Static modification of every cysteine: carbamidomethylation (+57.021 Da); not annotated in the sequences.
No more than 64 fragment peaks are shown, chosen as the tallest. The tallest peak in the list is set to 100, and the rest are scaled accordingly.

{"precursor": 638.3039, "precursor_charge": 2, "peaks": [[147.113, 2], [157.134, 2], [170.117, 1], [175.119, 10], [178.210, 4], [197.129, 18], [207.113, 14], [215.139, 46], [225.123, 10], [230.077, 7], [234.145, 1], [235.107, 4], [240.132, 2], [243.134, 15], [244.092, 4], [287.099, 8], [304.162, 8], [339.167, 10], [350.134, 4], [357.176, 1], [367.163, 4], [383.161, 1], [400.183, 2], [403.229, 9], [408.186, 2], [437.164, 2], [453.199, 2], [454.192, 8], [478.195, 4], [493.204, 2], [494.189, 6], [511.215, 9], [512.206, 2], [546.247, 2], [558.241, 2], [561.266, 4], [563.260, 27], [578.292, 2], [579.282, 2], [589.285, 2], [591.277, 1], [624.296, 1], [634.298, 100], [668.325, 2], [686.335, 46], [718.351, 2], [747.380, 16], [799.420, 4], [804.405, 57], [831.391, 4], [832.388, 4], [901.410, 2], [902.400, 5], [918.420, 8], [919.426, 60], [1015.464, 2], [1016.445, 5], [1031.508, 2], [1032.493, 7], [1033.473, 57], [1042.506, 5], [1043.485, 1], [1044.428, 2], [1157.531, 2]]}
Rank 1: ELNDGIACVER - 0.99
Formula: C51H86N16O20S
Error: +0.6 ppm
Backbone bonds with an ion: 9 of 10
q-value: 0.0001
Precursor neutral mass: 1274.593 Da
Residues whose order the peaks leave open: E1-L2
Fragment matches: 175.119 is y1; 215.139 is a2; 225.123 is b2-H2O; 230.077 is int(ND); 243.134 is b2; 287.099 is int(NDG); 304.162 is y2; 339.167 is b3-H2O; 357.176 is b3; 400.183 is int(LNDG); 403.229 is y3; 454.192 is b4-H2O; 511.215 is b5-H2O; 563.260 is y4; 624.296 is b6-H2O; 634.298 is y5; 747.380 is y6; 804.405 is y7; 902.400 is y8-NH3; 919.426 is y8; 1015.464 is y9-H2O; 1016.445 is y9-NH3; 1033.473 is y9

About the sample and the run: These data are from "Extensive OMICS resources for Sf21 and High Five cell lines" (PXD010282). The study's record names Spodoptera frugiperda and Trichoplusia ni. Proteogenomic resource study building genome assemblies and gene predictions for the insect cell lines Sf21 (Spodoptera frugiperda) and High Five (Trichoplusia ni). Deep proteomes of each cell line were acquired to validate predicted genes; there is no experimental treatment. Sample conditions: strain: High Five; material: cells; extract: tryptic peptides, high pH reversed-phase prefractionated; method: MaxQuant Andromeda peak list, HCD FTMS. The peptides result from digestion with trypsin. Fragments with a clear isotope pattern were recalculated as singly charged ions.